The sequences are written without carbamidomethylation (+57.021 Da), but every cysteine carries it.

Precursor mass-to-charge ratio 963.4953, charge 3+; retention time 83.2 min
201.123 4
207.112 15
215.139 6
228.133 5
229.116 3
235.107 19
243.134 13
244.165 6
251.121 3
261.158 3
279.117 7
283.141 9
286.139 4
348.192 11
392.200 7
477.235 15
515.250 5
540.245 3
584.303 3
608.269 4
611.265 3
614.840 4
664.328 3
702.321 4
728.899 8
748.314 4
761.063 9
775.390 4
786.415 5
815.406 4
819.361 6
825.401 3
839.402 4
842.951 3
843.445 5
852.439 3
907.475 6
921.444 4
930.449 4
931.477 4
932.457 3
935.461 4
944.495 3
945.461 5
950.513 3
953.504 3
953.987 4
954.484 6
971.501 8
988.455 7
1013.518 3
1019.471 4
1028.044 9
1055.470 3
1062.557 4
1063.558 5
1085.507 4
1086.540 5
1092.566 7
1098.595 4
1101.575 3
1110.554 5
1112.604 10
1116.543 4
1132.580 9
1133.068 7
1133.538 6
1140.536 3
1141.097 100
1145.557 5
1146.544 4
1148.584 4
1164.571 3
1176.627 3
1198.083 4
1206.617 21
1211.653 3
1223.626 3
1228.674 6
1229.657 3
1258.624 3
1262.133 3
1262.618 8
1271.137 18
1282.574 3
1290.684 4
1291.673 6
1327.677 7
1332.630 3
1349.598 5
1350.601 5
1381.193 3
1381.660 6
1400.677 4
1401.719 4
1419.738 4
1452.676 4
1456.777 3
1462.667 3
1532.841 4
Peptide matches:
1) SFIEMPELQELDLDQNRIEVISNR (high, 90%)
Chemical formula: C124H202N34O43S
Calculated mass: 2887.4386 Da
Precursor mass error: +8.8 ppm
Intensity explained: 52%
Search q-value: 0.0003
Protein: Connectin (A0A7M7QC38)
Protein positions: 262-285
Order not fixed by the main ion series: S1-F2, L13-D14, Q15-I18, E19-R24
Interpreted peaks: 1228.674 (y10); 614.840 (y10²⁺); 1456.777 (y12); 728.899 (y12²⁺); 786.415 (y13²⁺); 842.951 (y14²⁺); 907.475 (y15²⁺); 971.501 (y16²⁺); 1028.044 (y17²⁺); 1092.566 (y18²⁺); 1141.097 (y19²⁺); 1206.617 (y20²⁺); 1271.137 (y21²⁺); 1327.677 (y22²⁺); 235.107 (b2); 348.192 (b3); 477.235 (b4); 608.269 (b5); 1086.540 (b18²⁺); 1211.653 (y10-NH3); 1132.580 (y19-NH3²⁺); 1198.083 (y20-NH3²⁺); 1262.133 (y21-H2O²⁺); 1262.618 (y21-NH3²⁺); 207.112 (a2); 201.123 (IS internal); 215.139 (IE-CO internal); 229.116 (LD internal); 243.134 (IE internal); 261.158 (FI internal)

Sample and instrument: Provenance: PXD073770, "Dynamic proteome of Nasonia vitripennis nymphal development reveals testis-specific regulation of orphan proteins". Sample organism: Nasonia vitripennis. The digesting enzyme was trypsin. For these measurements the instrument was Q Exactive HF.